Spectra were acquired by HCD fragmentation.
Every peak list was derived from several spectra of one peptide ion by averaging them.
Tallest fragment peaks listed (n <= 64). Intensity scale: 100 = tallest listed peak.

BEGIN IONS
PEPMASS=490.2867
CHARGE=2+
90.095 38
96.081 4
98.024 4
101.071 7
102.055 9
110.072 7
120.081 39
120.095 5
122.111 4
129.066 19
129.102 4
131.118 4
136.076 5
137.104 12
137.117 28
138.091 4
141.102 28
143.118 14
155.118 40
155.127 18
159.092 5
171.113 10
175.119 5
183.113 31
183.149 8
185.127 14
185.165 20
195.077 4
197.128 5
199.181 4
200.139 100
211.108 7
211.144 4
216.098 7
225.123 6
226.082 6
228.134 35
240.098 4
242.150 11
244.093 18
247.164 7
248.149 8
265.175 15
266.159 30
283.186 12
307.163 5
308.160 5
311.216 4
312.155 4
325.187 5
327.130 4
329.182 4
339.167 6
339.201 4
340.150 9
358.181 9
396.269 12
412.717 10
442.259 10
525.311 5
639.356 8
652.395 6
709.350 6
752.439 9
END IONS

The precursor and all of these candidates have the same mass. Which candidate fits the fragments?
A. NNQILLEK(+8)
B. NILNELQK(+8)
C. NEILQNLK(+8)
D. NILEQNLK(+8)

Choice B, NILNELQK(+8). b and y ions with a match: 1 for A, 7 for B, 2 for C and 4 for D.

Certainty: 99%
Ions assigned: 155.127 [y1], 283.186 [y2], 396.269 [y3], 525.311 [y4], 639.356 [y5], 752.439 [y6], 228.134 [b2], 137.117 [y1-H2O], 265.175 [y2-H2O], 266.159 [y2-NH3], 211.108 [b2-NH3], 200.139 [a2], 101.071 [immonium Q], 102.055 [immonium E]